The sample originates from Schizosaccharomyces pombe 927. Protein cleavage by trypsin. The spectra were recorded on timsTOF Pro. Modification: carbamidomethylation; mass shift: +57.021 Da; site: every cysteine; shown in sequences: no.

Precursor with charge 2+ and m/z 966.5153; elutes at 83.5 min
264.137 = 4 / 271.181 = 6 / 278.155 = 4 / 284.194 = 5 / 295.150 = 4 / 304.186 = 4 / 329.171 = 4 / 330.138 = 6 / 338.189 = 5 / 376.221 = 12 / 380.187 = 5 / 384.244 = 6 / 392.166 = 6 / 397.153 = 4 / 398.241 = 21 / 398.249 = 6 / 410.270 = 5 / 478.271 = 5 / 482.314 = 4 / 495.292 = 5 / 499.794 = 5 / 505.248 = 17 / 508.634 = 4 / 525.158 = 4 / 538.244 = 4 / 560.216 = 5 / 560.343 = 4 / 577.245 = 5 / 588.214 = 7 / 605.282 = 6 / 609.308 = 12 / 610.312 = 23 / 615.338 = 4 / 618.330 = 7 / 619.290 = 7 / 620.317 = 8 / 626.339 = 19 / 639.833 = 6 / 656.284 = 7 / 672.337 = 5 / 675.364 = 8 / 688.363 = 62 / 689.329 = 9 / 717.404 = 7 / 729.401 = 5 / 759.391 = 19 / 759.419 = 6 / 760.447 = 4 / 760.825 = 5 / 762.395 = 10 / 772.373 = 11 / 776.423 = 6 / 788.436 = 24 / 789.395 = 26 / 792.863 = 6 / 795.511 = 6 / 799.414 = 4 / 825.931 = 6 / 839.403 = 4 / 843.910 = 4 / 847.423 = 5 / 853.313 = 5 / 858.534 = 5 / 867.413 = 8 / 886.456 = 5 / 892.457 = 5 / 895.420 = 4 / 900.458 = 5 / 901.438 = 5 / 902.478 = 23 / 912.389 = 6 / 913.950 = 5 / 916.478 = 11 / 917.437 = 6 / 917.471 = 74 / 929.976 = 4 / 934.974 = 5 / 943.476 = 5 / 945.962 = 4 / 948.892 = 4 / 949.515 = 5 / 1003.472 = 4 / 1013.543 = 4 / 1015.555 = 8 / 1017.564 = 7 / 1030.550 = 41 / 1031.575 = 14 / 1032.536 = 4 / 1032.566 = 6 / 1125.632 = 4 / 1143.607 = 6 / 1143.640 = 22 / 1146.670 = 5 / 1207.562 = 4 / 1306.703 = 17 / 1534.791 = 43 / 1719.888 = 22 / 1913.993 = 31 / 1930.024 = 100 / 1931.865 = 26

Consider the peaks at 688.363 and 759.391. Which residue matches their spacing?
Here the gap is 71.028, a match for alanine (A) with its residue mass of 71.037.

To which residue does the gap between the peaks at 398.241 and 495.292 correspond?
The gap comes to 97.051. The residue that fits is proline (P), residue mass 97.053.

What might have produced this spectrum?
VLANPMYILGTAPNTQTK
How sure: very strong

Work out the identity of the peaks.
y9 917.47; y6 688.36; y14 1534.79; y10 1030.55; b7 789.40; b8 902.48; y11 1143.64; y16 1719.89; b4 398.24; b6 626.34; y7 759.39; y12 1306.70; internal PMYI 505.25; y3 376.22; b6-NH3 609.31; b7-NH3 772.37; b9 1015.56; internal PMYIL 618.33; internal PMY 392.17; b3 284.19; b5-NH3 478.27; b5 495.29; y11-H2O 1125.63; y10-NH3 1013.54

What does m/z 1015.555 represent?
At m/z 1015.555: b9, corresponding to the first 9 residues (VLANPMYIL), charge 1+.

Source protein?
Protein OS-9 homolog (yos9, Q9UTC8), residues 163 to 180.

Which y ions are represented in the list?
y3, y6, y7, y9, y10, y11, y12, y14 and y16.